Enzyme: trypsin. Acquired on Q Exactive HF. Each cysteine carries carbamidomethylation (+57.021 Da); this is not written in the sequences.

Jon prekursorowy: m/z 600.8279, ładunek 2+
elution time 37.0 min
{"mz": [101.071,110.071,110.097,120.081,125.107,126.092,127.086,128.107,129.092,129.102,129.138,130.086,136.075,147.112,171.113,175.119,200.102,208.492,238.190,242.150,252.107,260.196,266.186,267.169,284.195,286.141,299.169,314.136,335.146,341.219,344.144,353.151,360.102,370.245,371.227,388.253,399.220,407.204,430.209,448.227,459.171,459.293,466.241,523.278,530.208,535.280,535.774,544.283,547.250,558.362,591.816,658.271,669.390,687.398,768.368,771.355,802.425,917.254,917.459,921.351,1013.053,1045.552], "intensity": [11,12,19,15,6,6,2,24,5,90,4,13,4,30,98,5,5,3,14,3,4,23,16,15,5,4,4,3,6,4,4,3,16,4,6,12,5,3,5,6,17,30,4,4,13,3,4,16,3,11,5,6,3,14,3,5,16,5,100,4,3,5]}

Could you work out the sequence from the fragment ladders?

Precursor m/z 600.8279, charge 2+, neutral mass 1199.641 Da.

y series, read from the C-terminus, beginning at water plus a proton (19.018):
y1 147.112: +128.094 = K
y2 260.196: +113.084 = L/I
y3 388.253: +128.057 = Q
y4 459.293: +71.040 = A
y5 558.362: +99.069 = V
y6 687.398: +129.036 = E
y7 802.425: +115.027 = D
y8 917.459: +115.034 = D
y9 1045.552: +128.093 = K
How far from the last y ion to MH+? 155.10 = L/I with the terminal +42.01

Take a proton (1.007) as the start and read the b series from the N-terminus:
b 284.195: +283.188 = a gap (residues unknown)
b 399.220: +115.025 = D

Calculated mass 1199.640 Da; matched peptide (+42.01)-LKDDEVAQLK. Note that the steps do not separate L from I.

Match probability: 85%
Ion assignments: 147.112 [y1], 260.196 [y2], 388.253 [y3], 459.293 [y4], 558.362 [y5], 687.398 [y6], 802.425 [y7], 917.459 [y8], 1045.552 [y9], 523.278 [y9²⁺], 284.195 [b2], 399.220 [b3], 407.204 [b7²⁺], 129.102 [y1-H2O], 130.086 [y1-NH3], 370.245 [y3-H2O], 669.390 [y6-H2O], 266.186 [b2-H2O], 267.169 [b2-NH3], 128.107 [a1], 371.227 [a3], 591.816 [precursor-H2O²⁺], 171.113 [int(VA)], 200.102 [int(AQ)], 242.150 [int(QL)], 299.169 [int(VAQ)], 344.144 [int(DEV)], 360.102 [int(DDE)], 459.171 [int(DDEV)], 101.071 [imm Q]